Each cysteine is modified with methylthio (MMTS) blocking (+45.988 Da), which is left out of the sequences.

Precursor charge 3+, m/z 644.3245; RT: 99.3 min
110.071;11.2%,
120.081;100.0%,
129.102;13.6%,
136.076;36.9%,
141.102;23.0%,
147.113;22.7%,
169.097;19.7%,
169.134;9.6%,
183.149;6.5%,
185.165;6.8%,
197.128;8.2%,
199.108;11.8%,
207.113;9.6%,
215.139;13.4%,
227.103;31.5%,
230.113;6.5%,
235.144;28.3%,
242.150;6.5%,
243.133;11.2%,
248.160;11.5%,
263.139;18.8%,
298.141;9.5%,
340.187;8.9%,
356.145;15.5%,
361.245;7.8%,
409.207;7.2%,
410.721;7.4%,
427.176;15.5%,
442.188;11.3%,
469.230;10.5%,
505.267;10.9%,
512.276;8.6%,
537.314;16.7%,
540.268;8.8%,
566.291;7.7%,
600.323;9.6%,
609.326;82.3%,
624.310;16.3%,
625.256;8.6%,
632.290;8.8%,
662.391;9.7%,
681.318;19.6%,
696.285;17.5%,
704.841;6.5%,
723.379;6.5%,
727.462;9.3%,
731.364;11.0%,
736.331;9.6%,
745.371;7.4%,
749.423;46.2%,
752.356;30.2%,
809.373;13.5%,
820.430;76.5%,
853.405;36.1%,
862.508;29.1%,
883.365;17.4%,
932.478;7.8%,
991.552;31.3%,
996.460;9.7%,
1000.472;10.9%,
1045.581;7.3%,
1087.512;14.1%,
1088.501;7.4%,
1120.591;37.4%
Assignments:
m/z 147.113: y1
m/z 566.291: y5
m/z 681.318: y6
m/z 752.356: y7
m/z 853.405: y8
m/z 1000.472: y9
m/z 1087.512: y10
m/z 263.139: b2
m/z 505.267: b4
m/z 731.364: b6
m/z 129.102: y1-H2O
m/z 704.841: y13-H2O²⁺
m/z 235.144: a2
m/z 340.187: internal LEP
m/z 356.145: internal EPE
m/z 469.230: internal LEPE
m/z 120.081: immonium F
m/z 136.076: immonium Y
Putative IDs:
  YVLEPEISFTADNSFAK, 99%
Mods: none
Calculated mass: 1929.9360 Da
Precursor error: +8.1 ppm
Intensity explained: 35%
Precursor neutral mass: 1929.952 Da
Order not shown by the fragments: Y1-V2, L3-E4, P5-E6, N13-A16

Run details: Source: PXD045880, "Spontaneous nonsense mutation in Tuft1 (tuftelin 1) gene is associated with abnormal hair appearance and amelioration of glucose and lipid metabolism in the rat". organism=Rattus norvegicus. Recorded for this sample: strain: BXH6 recombinant inbred; material: liver; genotype: wild type. The peptides come from proteins digested with trypsin. Fragment spectra were generated by HCD and measured on Orbitrap Exploris 480.